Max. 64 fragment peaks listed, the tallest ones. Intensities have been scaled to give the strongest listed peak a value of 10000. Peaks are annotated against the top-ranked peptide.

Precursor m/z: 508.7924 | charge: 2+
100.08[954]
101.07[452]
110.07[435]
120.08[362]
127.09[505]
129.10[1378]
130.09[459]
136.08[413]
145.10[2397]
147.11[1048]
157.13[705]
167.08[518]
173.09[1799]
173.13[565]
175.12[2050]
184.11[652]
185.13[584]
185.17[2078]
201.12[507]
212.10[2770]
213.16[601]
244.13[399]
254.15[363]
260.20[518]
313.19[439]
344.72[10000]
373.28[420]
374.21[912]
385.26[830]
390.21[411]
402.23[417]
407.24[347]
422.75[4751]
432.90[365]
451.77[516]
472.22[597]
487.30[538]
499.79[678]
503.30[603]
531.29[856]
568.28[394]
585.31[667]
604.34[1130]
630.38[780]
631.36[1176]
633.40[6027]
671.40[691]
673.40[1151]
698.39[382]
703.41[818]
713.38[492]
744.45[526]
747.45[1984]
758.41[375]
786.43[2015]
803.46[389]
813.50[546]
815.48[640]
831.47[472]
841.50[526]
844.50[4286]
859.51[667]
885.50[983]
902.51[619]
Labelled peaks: 147.11 y1 | 260.20 y2 | 373.28 y3 | 633.40 y5 | 747.45 y6 | 844.50 y7 | 422.75 y7(2+) | 173.09 b2 | 129.10 y1-18 | 130.09 y1-17 | 145.10 a2 | 499.79 prec-18(2+) | 374.21 int. PYL | 472.22 int. PNPY | 487.30 int. PYLL | 585.31 int. PNPYL | 698.39 int. PNPYLL | 136.08 imm. Y
Proposed peptide: ATPNPYLLK, 90%
Explained intensity: 40%
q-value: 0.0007
Organism: Acididesulfobacillus acetoxydans
Order not shown by the fragments: A1-T2, P5-Y6

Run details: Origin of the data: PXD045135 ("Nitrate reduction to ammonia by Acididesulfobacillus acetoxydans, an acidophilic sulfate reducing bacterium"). Organism of origin: Acididesulfobacillus acetoxydans. The sample: strain: DSM 29876; material: cells; medium: anoxic basal medium with glycerol and yeast extract; time: mid-exponential phase; treatment: nitrate as electron acceptor (20 mM nitrate). Digestion enzyme: trypsin. Fragment spectra were generated by HCD and measured on Orbitrap Exploris 480.